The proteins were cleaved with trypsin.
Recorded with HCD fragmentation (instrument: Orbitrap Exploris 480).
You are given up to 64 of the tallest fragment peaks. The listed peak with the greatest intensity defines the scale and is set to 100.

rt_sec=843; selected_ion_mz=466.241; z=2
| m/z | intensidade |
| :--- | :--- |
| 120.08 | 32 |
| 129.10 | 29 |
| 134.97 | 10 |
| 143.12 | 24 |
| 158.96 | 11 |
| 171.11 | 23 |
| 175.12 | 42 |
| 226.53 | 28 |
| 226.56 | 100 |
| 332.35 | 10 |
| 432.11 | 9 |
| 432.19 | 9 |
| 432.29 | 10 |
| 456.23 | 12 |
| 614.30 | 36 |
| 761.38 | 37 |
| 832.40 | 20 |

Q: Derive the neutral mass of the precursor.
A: The neutral mass is 930.467 Da, from (m/z − 1.00728) × 2.

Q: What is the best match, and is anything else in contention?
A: VAFGTSGHR, probability 99%

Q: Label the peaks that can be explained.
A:
175.12 y1
761.38 y7
614.30 y6
120.08 immonium F
143.12 a2
171.11 b2
832.40 y8
456.23 y4

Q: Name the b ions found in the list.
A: b2.

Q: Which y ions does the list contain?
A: y1, y4, y6, y7 and y8.

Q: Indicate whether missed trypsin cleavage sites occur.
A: No missed cleavages.